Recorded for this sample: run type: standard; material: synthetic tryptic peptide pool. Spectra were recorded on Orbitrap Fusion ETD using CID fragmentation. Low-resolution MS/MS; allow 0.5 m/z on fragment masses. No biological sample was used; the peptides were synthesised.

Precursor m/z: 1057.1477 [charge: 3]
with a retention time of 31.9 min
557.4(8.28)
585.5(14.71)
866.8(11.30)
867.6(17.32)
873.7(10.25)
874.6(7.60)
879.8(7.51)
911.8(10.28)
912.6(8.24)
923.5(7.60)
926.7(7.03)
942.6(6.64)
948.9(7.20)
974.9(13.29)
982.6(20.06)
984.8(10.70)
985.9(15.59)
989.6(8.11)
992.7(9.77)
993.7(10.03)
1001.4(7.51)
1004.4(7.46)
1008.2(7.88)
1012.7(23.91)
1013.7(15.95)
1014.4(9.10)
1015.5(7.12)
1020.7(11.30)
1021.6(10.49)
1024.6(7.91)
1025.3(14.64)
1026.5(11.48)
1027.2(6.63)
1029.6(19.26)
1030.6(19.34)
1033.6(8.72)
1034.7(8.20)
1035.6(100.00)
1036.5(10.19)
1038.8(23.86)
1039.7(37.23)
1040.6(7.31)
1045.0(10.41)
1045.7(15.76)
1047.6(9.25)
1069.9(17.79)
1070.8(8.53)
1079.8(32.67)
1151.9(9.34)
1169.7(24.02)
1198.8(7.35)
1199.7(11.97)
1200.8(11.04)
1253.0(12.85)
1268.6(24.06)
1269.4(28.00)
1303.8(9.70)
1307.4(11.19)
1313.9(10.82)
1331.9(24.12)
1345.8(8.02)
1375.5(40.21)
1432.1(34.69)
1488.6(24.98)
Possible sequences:
1) GHILSGTSC(cam)VPLGQC(cam)GC(cam)TDPAGSYHPVGER (confidence 0.90)
Calculated monoisotopic mass: 3168.4175 Da
Explained intensity: 30%
Measured neutral mass: 3168.421 Da
Order not fixed by the main ion series: G1-H2, G6-T7, S8-V10, P11-L12, G13-D19, P20-A21, G22-H25, P26-R30
Peak annotations:
557.4(8.28) <y5>
585.5(14.71) <y11^2+>
866.8(11.30) <unknown>
867.6(17.32) <unknown>
873.7(10.25) <unknown>
874.6(7.60) <unknown>
879.8(7.51) <unknown>
911.8(10.28) <unknown>
912.6(8.24) <unknown>
923.5(7.60) <unknown>
926.7(7.03) <unknown>
942.6(6.64) <unknown>
948.9(7.20) <unknown>
974.9(13.29) <y18^2+>
982.6(20.06) <unknown>
984.8(10.70) <unknown>
985.9(15.59) <unknown>
989.6(8.11) <unknown>
992.7(9.77) <unknown>
993.7(10.03) <unknown>
1001.4(7.51) <y9>
1004.4(7.46) <unknown>
1008.2(7.88) <unknown>
1012.7(23.91) <b10>
1013.7(15.95) <b10 M+1>
1014.4(9.10) <unknown>
1015.5(7.12) <unknown>
1020.7(11.30) <unknown>
1021.6(10.49) <unknown>
1024.6(7.91) <unknown>
1025.3(14.64) <unknown>
1026.5(11.48) <unknown>
1027.2(6.63) <unknown>
1029.6(19.26) <unknown>
1030.6(19.34) <unknown>
1033.6(8.72) <unknown>
1034.7(8.20) <unknown>
1035.6(100.00) <unknown>
1036.5(10.19) <unknown>
1038.8(23.86) <unknown>
1039.7(37.23) <unknown>
1040.6(7.31) <unknown>
1045.0(10.41) <unknown>
1045.7(15.76) <unknown>
1047.6(9.25) <unknown>
1069.9(17.79) <unknown>
1070.8(8.53) <unknown>
1079.8(32.67) <y20^2+>
1151.9(9.34) <unknown>
1169.7(24.02) <y11>
1198.8(7.35) <unknown>
1199.7(11.97) <unknown>
1200.8(11.04) <unknown>
1253.0(12.85) <y23^2+>
1268.6(24.06) <unknown>
1269.4(28.00) <unknown>
1303.8(9.70) <unknown>
1307.4(11.19) <b25^2+>
1313.9(10.82) <unknown>
1331.9(24.12) <y25^2+>
1345.8(8.02) <unknown>
1375.5(40.21) <y26^2+>
1432.1(34.69) <y27^2+>
1488.6(24.98) <y28^2+>